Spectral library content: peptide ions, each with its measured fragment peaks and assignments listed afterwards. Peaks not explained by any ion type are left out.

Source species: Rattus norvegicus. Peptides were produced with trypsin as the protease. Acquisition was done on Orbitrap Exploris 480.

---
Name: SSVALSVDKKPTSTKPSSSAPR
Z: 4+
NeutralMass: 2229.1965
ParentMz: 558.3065
productMz: [143.118, 147.076, 157.134, 159.113, 171.113, 173.128, 175.071, 175.119, 185.128, 187.108, 201.123, 230.150, 244.129, 255.145, 256.129, 257.198, 258.145, 274.140, 302.135, 345.177, 351.182, 430.238, 515.283, 517.273, 604.306, 629.352, 701.358, 829.453, 944.510, 1017.533, 1215.632, 1343.721, 1471.820, 1586.849, 1685.917, 1772.950, 1957.072, 2056.138]
RelativeIntensity: [7, 26, 18, 19, 12, 4, 24, 10, 10, 9, 6, 5, 12, 3, 30, 4, 9, 14, 4, 9, 24, 4, 8, 10, 12, 25, 100, 4, 5, 7, 45, 11, 3, 14, 9, 37, 27, 7]
annotation: ["internal-VA-28", "a(2)", "internal-AL-28", "internal-SV-28", "internal-VA", "internal-LS-28", "b(2)", "y(1)", "internal-AL", "internal-SV", "internal-LS", "internal-TK", "internal-DK", "y(2)-17", "b(3)-18", "internal-KK", "internal-SVA", "b(3)", "internal-SVD", "b(4)", "y(7)^2", "y(4)", "internal-PTSTK", "y(5)", "y(6)", "y(18)^3", "y(7)", "y(8)", "b(19)^2", "y(10)", "y(12)", "y(13)", "y(14)", "y(15)", "y(16)", "y(17)", "y(19)", "y(20)"]
Assignment confidence: near certain

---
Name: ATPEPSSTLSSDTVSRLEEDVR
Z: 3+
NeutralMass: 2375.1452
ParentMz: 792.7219
productMz: [145.097, 157.097, 171.113, 173.092, 175.119, 185.092, 199.108, 201.123, 227.103, 242.150, 252.134, 270.145, 274.187, 389.214, 518.257, 735.359, 1203.632, 1405.692, 1492.724, 1605.809, 1793.888, 1880.920, 1977.973, 2107.014, 2204.069]
RelativeIntensity: [11, 4, 2, 10, 11, 7, 41, 26, 45, 2, 3, 2, 68, 2, 2, 2, 8, 3, 14, 9, 15, 19, 100, 7, 21]
annotation: ["a(2)", "internal-PS-28", "internal-TP-28", "b(2)", "y(1)", "internal-PS", "internal-TP", "internal-LS", "internal-PE", "a(3)", "b(3)-18", "b(3)", "y(2)", "y(3)", "y(4)", "y(20)^3", "y(10)", "y(12)", "y(13)", "y(14)", "y(16)", "y(17)", "y(18)", "y(19)", "y(20)"]
Assignment confidence: near certain

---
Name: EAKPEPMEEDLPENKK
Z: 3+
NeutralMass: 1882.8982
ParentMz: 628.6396
productMz: [129.102, 147.113, 173.092, 199.108, 200.139, 201.087, 201.106, 227.103, 229.100, 241.082, 243.146, 245.077, 259.092, 275.208, 308.177, 324.156, 341.145, 358.143, 389.251, 408.224, 469.240, 487.186, 518.294, 537.267, 555.278, 602.213, 615.346, 634.320, 665.321, 728.430, 765.360, 783.373, 843.457, 894.401, 912.412, 972.499, 1101.543, 1156.483, 1329.635, 1555.732]
RelativeIntensity: [100, 9, 7, 13, 8, 3, 6, 22, 5, 5, 10, 5, 3, 5, 19, 4, 13, 7, 12, 10, 17, 3, 8, 27, 12, 11, 86, 18, 11, 22, 17, 8, 17, 9, 5, 13, 13, 14, 6, 4]
annotation: ["y(1)-18", "y(1)", "a(2)", "internal-PE-28", "internal-AK", "b(2)", "internal-PM-28", "internal-PE", "internal-PM", "internal-EE-18", "internal-NK", "internal-ED", "internal-EE", "y(2)", "y(5)^2", "internal-PEP", "internal-PEN", "internal-EPM", "y(3)", "b(4)-18", "internal-PENK", "internal-EPME", "y(4)", "b(5)-18", "b(5)", "internal-PMEED", "y(5)", "b(6)-18", "y(11)^2", "y(6)", "b(7)-18", "b(7)", "y(7)", "b(8)-18", "b(8)", "y(8)", "y(9)", "b(10)", "y(11)", "y(13)"]
Assignment confidence: near certain

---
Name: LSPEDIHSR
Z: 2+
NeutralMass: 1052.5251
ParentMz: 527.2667
productMz: [173.128, 175.119, 201.123, 262.152, 342.129, 399.209, 470.727, 512.294, 627.320, 756.363, 940.448]
RelativeIntensity: [83, 27, 34, 18, 23, 41, 24, 45, 100, 98, 17]
annotation: ["a(2)", "y(1)", "b(2)", "y(2)", "internal-PED", "y(3)", "y(8)^2", "y(4)", "y(5)", "y(6)", "y(8)"]
Assignment confidence: very likely

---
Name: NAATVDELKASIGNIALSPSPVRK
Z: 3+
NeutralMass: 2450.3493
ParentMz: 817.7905
productMz: [129.102, 143.082, 147.113, 157.134, 158.092, 173.129, 185.128, 186.087, 200.139, 201.124, 228.135, 257.125, 340.162, 358.173, 439.230, 499.336, 683.420, 755.441, 770.453, 883.536, 954.573, 1238.724, 1270.671, 1384.710, 1438.845, 1509.874, 1637.977, 1995.123, 2195.241, 2266.282]
RelativeIntensity: [55, 12, 17, 13, 44, 11, 18, 66, 9, 13, 9, 34, 19, 18, 14, 11, 100, 12, 92, 64, 63, 21, 9, 17, 15, 17, 11, 15, 20, 14]
annotation: ["y(1)-18", "internal-AA", "y(1)", "internal-IA-28", "a(2)", "internal-TV-28", "internal-IA", "b(2)", "internal-KA", "internal-TV", "internal-NI", "b(3)", "b(4)-18", "b(4)", "b(5)-18", "y(4)", "y(6)", "y(15)^2", "y(7)", "y(8)", "y(9)", "y(12)", "b(13)", "b(14)", "y(14)", "y(15)", "y(16)", "y(19)", "y(21)", "y(22)"]
Assignment confidence: near certain